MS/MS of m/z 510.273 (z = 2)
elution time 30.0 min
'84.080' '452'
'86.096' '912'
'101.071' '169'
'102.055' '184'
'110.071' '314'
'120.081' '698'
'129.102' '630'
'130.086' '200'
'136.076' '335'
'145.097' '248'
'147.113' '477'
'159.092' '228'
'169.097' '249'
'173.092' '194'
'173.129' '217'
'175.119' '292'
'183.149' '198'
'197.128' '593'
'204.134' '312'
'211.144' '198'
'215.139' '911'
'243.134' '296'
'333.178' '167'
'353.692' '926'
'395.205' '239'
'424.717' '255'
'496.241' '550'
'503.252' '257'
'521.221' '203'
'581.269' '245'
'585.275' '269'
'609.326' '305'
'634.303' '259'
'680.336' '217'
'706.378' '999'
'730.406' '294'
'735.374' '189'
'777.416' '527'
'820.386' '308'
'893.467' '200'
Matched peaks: immonium K-NH3 (84.08) | immonium L/I (86.10) | a1+ (102.06) | y1-H2O+ (129.10) | y1-NH3+ (130.09) | immonium Y (136.08) | y1+ (147.11) | int. AP (169.10) | int. PL-CO (183.15) | y2+ (204.13) | int. PL (211.14) | a2+ (215.14) | b2+ (243.13) | y3+ (333.18) | y6++ (353.69) | y4+ (496.24) | int. PLYE (503.25) | y5+ (609.33) | y6+ (706.38) | y7+ (777.42)
Ranked matches:
1) EIAPLYEGK 99%
PTMs: none
Matched intensity: 62%
Bonds covered: 7 of 8
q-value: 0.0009
Measured neutral mass: 1018.531 Da

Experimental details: Sample species: Prevotella intermedia ATCC 25611 = DSM 20706. Experimental condition: strain: ATCC 25611. Peptides were generated by digestion with trypsin. Acquisition: HCD on Orbitrap Fusion Lumos.